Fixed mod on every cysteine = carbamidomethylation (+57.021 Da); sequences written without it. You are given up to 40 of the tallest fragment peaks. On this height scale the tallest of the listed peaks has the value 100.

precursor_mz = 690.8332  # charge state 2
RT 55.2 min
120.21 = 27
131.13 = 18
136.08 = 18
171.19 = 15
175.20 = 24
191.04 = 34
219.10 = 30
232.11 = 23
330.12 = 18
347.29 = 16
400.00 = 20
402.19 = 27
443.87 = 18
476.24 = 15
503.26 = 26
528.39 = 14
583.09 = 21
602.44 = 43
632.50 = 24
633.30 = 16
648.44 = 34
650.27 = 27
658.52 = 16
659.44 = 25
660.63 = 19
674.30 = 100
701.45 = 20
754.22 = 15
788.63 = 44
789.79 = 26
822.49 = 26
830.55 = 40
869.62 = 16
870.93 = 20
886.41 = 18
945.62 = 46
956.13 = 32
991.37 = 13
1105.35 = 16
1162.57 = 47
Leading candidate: AFGCDEVVTGIGR
Reliability: 99%
Competing matches: none close
Modified residues: only the fixed ones; Monoisotopic mass: 1379.6503 Da; Intensity explained: 38%; Cleavages seen: 10 of 12; Order not fixed by the main ion series: A1-F2, G10-I11
Labelled peaks: 120.21 [F immonium], 175.20 [y1], 191.04 [a2], 219.10 [b2], 232.11 [y2], 402.19 [y4], 503.26 [y5], 602.44 [y6], 701.45 [y7], 830.55 [y8], 945.62 [y9], 1105.35 [y10], 1162.57 [y11]

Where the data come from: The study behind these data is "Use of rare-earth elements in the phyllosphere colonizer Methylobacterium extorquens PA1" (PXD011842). Organism(s): Methylorubrum extorquens PA1. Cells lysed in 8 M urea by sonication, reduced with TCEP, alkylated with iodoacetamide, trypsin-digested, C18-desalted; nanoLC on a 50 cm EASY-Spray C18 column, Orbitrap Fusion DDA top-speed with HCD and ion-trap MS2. Experimental condition: strain: PA1; material: bacterial cells. Peptides were produced with trypsin as the protease. Fragmentation by HCD; spectra measured on Orbitrap Fusion. Fragment m/z values are accurate only to about 0.5.